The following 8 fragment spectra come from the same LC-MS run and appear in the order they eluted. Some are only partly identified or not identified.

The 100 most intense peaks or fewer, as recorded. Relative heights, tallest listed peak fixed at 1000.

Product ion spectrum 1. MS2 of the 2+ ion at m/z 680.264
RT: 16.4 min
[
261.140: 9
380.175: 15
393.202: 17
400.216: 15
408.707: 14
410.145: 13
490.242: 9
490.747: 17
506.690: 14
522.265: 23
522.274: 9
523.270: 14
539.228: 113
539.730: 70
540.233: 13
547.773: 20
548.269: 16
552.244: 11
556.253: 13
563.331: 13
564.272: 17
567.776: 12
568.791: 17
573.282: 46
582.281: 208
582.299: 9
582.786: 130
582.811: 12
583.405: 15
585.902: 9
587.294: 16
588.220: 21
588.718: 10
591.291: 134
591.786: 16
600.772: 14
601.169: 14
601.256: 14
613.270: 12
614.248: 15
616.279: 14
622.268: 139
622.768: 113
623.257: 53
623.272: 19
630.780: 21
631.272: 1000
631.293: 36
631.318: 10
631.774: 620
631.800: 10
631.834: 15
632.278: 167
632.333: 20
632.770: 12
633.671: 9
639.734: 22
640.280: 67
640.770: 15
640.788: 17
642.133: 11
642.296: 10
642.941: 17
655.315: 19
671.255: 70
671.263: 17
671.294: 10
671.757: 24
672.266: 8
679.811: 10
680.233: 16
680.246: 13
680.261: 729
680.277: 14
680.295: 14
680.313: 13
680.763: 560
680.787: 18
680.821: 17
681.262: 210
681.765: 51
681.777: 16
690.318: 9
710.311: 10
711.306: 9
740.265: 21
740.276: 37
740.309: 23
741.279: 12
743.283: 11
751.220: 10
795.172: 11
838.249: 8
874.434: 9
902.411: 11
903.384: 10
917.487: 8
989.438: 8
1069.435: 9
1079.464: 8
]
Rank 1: SPYS(+79.97)RS(+79.97)PYSR
Reliability: about even
Alternative assignments: SPY(+79.97)SRS(+79.97)PYSR (less likely); S(+79.97)PYSRS(+79.97)PYSR (less likely)
The fragments leave the site open.
Taxon: Homo sapiens
Annotation, assuming the first:
522.265  y4
506.690  y7++
588.220  y8++
671.255  b5
838.249  b6
591.291  y5-H3PO4
539.228  y8-H3PO4++
573.282  b5-H3PO4
740.276  b6-H3PO4
631.272  parent-H3PO4++
680.261  parent++
751.220  internal PYS(+79.97)RS(+79.97)
523.270  y4 isotope
539.730  y8-H3PO4++ isotope
540.233  y8-H3PO4++ 2nd isotope
588.718  y8++ isotope
631.774  parent-H3PO4++ isotope
632.278  parent-H3PO4++ 2nd isotope
741.279  b6-H3PO4 isotope

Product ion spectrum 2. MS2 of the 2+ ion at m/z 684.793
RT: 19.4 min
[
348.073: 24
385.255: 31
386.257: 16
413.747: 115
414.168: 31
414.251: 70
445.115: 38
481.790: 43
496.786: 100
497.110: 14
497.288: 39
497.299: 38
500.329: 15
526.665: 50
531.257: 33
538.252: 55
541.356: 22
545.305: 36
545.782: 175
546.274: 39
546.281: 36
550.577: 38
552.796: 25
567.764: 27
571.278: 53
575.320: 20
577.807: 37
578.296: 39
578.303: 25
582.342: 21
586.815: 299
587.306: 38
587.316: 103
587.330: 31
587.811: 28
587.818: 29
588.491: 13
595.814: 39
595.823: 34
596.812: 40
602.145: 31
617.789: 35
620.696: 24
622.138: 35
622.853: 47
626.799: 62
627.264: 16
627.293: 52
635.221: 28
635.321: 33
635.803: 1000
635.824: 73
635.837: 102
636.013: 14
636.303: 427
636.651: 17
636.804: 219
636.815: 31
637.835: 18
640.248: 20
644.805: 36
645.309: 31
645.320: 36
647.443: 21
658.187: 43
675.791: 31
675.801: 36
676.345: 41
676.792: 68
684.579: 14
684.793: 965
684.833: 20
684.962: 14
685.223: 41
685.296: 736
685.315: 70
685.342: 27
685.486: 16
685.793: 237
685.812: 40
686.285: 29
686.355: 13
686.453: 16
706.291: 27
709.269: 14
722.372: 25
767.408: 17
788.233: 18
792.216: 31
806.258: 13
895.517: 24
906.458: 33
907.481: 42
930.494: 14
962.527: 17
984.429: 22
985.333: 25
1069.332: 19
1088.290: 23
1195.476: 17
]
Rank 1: (-17.03)-QS(+79.97)PS(+79.97)PSTRPIR
Reliability: more likely than not
Alternative assignments: (-17.03)-QS(+79.97)PSPST(+79.97)RPIR (less likely); (-17.03)-QS(+79.97)PSPS(+79.97)TRPIR (less likely)
The fragments leave the site open.
Taxon: Homo sapiens
Annotation, assuming the first:
385.255  y3
541.356  y4
413.747  y7++
545.782  y9++
895.517  y8-H3PO4
496.786  y9-H3PO4++
445.115  b4-H3PO4
622.138  b5-H2O
635.803  parent-H3PO4++
675.791  parent-H2O++
684.793  parent++
706.291  internal PS(+79.97)PSTR
386.257  y3 isotope
414.251  y7++ isotope
497.288  y9-H3PO4++ isotope
546.281  y9++ isotope

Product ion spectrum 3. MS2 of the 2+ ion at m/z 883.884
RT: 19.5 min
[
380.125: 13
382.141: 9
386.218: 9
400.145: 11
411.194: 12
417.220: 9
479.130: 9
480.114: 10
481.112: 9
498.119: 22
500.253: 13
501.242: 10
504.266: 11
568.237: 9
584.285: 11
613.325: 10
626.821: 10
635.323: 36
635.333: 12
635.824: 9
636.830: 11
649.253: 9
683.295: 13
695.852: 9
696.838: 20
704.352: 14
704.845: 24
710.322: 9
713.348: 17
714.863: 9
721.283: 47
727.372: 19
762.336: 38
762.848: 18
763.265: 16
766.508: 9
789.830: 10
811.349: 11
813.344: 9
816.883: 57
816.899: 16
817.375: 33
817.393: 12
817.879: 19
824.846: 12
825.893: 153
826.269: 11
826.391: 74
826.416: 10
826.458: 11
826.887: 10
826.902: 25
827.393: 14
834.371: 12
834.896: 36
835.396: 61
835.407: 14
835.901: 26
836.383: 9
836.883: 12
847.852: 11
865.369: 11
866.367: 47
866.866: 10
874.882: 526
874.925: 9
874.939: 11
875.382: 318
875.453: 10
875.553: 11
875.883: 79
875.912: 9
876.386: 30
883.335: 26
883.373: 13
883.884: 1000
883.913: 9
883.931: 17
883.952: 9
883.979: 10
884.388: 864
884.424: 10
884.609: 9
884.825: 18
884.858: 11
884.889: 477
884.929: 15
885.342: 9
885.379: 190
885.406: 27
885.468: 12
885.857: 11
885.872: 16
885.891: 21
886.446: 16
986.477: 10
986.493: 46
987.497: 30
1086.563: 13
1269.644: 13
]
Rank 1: ENSS(+79.97)PSVTSANLDHTK
Reliability: highly likely
Alternative assignments: none close
Theoretical neutral mass: 1765.7520 Da
Annotation:
500.253  y4
613.325  y5
727.372  y6
986.493  y9
1269.644  y12
635.323  y12++
762.336  y14++
498.119  b4
626.821  y12-NH3++
710.322  y13-NH3++
713.348  y14-H3PO4++
400.145  b4-H3PO4
480.114  b4-H2O
683.295  b7-H3PO4
763.265  b7-H2O
834.896  parent-H3PO4++
874.882  parent-H2O++
883.884  parent++
635.824  y12++ isotope
835.396  parent-H3PO4++ isotope
835.901  parent-H3PO4++ 2nd isotope
875.382  parent-H2O++ isotope
875.883  parent-H2O++ 2nd isotope
876.386  parent-H2O++ 3rd isotope
987.497  y9 isotope

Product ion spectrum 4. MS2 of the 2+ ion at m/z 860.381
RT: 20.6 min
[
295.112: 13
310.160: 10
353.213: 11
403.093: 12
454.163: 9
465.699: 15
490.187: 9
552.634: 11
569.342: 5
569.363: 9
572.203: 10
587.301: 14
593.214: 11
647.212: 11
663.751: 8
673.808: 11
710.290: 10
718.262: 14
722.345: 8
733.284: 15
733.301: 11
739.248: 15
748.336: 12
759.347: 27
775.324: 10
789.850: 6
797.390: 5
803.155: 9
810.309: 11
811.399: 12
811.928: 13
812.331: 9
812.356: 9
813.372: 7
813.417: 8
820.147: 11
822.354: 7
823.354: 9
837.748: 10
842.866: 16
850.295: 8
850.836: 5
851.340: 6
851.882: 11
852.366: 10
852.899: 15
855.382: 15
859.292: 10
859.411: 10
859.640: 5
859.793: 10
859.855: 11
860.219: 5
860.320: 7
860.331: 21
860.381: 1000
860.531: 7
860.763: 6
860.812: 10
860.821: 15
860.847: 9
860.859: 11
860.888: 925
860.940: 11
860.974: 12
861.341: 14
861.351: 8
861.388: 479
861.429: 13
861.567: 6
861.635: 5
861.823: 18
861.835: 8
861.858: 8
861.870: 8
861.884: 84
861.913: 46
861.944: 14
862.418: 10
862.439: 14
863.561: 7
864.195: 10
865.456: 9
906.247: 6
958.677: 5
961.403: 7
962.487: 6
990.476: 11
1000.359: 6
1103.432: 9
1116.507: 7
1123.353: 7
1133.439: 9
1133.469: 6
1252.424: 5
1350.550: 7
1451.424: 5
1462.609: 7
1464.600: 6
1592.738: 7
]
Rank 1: KEISEGDEVEVY(+79.97)SR
Reliability: highly likely
Alternative assignments: none close
Theoretical neutral mass: 1718.7400 Da
Taxon: Homo sapiens
Annotation:
733.284  y5
961.403  y7
1133.439  y9
1462.609  y12
587.301  b5
759.347  b7
1116.507  b10
353.213  b3-H2O
811.399  parent-H3PO4++
860.381  parent++

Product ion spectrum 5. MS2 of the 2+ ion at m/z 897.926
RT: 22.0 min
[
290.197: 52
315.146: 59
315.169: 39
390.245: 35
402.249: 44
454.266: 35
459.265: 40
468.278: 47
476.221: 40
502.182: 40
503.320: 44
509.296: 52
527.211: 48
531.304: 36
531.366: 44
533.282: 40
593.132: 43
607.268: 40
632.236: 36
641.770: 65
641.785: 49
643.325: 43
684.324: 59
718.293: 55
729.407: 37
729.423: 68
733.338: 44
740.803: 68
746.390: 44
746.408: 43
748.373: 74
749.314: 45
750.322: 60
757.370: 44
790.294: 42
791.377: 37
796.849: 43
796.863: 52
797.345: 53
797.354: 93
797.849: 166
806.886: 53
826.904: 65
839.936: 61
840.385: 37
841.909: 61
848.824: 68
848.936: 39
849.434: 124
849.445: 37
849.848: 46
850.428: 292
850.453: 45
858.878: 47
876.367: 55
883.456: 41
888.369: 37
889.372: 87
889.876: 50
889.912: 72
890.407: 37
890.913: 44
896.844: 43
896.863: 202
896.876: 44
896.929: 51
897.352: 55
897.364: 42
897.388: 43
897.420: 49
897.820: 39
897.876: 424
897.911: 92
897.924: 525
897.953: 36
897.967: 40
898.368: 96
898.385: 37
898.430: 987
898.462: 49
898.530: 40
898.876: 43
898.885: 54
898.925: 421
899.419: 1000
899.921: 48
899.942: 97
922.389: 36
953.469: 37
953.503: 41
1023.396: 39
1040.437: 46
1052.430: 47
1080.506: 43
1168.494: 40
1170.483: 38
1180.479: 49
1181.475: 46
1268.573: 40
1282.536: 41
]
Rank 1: LALSQNQQSS(+79.97)GAAGPTGK
Reliability: more likely than not
Alternative assignments: LALSQNQQS(+79.97)SGAAGPTGK (less likely)
The fragments leave the site open.
Taxon: Homo sapiens
Annotation, assuming the first:
1040.437  y11
1168.494  y12
1282.536  y13
641.770  y13++
749.314  y15++
883.456  b8
1023.396  y11-NH3
740.803  y15-NH3++
796.849  y16-H2O++
797.345  y16-NH3++
953.469  b9-NH3
848.936  parent-H3PO4++
897.911  parent++
849.445  parent-H3PO4++ isotope

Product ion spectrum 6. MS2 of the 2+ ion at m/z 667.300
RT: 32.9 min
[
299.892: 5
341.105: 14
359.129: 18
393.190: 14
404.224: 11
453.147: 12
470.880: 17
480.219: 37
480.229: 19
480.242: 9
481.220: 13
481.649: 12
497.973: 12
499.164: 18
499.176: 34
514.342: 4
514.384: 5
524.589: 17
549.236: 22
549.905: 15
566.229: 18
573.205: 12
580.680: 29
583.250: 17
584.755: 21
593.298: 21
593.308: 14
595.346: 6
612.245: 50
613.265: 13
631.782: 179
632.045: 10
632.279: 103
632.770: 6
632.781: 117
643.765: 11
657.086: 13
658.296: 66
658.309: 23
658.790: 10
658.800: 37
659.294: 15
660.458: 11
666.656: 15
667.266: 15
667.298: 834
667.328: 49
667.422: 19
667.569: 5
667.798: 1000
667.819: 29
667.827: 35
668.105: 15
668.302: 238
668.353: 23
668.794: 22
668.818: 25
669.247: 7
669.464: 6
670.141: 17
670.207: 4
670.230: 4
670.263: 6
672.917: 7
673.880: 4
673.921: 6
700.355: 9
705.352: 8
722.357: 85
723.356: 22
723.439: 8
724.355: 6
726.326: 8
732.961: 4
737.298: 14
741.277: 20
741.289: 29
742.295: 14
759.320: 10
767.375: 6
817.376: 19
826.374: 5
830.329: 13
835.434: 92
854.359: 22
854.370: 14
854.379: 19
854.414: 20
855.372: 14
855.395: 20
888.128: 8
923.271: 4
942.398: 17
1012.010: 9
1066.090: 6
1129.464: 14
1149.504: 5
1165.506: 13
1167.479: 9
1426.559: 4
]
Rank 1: APSY(+79.97)LEISSMR
Reliability: almost certain
Alternative assignments: none close
Theoretical neutral mass: 1332.5785 Da
Taxon: Homo sapiens
Annotation:
393.190  y3
480.219  y4
593.308  y5
722.357  y6
835.434  y7
1165.506  y9
583.250  y9++
631.782  y10++
499.164  b4
612.245  b5
741.289  b6
854.370  b7
826.374  a7
658.296  parent-H2O++
658.790  parent-NH3++
667.298  parent++
481.220  y4 isotope
632.279  y10++ isotope
632.781  y10++ 2nd isotope
658.800  parent-H2O++ isotope
659.294  parent-NH3++ isotope
723.356  y6 isotope
724.355  y6 2nd isotope
742.295  b6 isotope
855.372  b7 isotope

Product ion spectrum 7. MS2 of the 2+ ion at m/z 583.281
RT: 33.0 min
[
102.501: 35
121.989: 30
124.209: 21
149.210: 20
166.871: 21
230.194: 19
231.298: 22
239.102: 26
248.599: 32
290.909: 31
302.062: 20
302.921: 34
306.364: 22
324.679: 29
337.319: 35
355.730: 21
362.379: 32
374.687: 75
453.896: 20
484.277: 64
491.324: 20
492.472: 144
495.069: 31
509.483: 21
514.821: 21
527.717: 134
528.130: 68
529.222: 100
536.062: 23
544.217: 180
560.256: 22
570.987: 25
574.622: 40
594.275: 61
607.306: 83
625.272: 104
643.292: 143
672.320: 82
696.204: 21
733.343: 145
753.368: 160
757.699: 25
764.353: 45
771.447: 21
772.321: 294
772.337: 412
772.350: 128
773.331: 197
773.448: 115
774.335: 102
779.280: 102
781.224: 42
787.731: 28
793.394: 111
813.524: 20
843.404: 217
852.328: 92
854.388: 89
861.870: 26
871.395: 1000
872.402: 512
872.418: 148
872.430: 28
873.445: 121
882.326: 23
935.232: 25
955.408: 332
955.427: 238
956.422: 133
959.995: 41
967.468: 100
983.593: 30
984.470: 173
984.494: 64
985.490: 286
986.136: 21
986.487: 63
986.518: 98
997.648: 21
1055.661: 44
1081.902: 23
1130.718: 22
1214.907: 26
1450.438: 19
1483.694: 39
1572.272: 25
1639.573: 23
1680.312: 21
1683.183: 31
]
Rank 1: KATVY(+79.97)EVIY
Reliability: more likely than not
Alternative assignments: none close
Annotation:
643.292  b5
772.321  b6
871.395  b7
984.470  b8
625.272  b5-H2O
967.468  b8-NH3
843.404  a7
872.402  b7 isotope

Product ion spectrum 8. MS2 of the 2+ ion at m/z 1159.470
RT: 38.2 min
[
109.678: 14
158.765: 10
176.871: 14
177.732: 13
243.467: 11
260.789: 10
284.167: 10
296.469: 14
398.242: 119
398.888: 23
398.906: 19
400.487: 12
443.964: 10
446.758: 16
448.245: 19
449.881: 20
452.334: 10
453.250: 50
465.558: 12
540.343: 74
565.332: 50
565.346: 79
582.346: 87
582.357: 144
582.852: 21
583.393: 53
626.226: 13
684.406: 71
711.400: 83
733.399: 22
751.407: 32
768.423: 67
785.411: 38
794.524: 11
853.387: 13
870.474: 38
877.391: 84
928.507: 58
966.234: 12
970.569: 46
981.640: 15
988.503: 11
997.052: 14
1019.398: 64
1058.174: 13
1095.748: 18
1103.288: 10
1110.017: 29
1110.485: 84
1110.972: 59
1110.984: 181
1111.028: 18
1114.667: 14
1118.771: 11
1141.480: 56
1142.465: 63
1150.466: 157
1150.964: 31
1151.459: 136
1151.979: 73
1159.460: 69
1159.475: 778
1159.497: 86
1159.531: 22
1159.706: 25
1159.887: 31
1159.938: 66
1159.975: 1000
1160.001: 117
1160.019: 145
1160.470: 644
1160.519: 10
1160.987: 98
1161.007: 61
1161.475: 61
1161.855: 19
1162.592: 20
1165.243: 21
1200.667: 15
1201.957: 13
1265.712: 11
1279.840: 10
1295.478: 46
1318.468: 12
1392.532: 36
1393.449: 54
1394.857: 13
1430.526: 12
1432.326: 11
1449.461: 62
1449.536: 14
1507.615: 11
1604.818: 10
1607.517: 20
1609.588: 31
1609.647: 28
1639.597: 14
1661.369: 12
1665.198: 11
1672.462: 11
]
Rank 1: NGILAIEGTGSDVDDDMS(+79.97)GDEK
Reliability: about even
Alternative assignments: none close
Annotation:
1449.461  y13
1607.517  y15
398.242  b4
582.357  b6
711.400  b7
768.423  b8
565.332  b6-NH3
751.407  b8-NH3
1110.485  parent-H3PO4++
1150.466  parent-H2O++
1159.460  parent++
1110.984  parent-H3PO4++ isotope
1150.964  parent-H2O++ isotope

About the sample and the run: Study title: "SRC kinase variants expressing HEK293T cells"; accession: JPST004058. Derived from Homo sapiens. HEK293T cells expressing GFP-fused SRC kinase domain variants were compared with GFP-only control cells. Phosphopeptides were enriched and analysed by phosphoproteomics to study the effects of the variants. The sample: strain: HEK293T; material: cell lysate; extract: TiO2 phosphopeptide enrichment. The digest was prepared with trypsin.